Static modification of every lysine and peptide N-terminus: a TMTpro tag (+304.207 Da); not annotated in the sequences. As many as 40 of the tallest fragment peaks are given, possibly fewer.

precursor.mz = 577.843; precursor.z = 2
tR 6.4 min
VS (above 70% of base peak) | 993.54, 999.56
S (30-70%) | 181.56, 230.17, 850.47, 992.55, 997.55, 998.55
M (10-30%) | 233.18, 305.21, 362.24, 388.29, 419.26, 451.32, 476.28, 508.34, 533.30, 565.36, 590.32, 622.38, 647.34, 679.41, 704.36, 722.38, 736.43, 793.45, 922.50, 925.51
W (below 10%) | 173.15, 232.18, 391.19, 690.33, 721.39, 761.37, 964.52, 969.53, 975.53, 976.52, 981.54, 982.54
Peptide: GGGGGGGK
Match confidence: high, 90%
Not ruled out: GGNGGGK (very low, 5%)
Modified residues: only the fixed ones
Explained intensity: 28%
Measured neutral mass: 1153.671 Da
Residues whose order the peaks leave open: none
Peaks accounted for for the leading candidate: intact tag (305.21), b1 (362.24), b2 (419.26), y1 (451.32), b3 (476.28), y2 (508.34), b4 (533.30), y3 (565.36), b5 (590.32), y4 (622.38), b6 (647.34), y5 (679.41), b7 (704.36), y6 (736.43), y7 (793.45)

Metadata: The sample analysed here came from Homo sapiens. Conditions of this sample: strain: HEK293T; material: cell lysate; extract: DBIA-labelled cysteine peptides, streptavidin enrichment. Peptides were produced with trypsin as the protease. Mass spectrometer Orbitrap Eclipse, fragmentation HCD.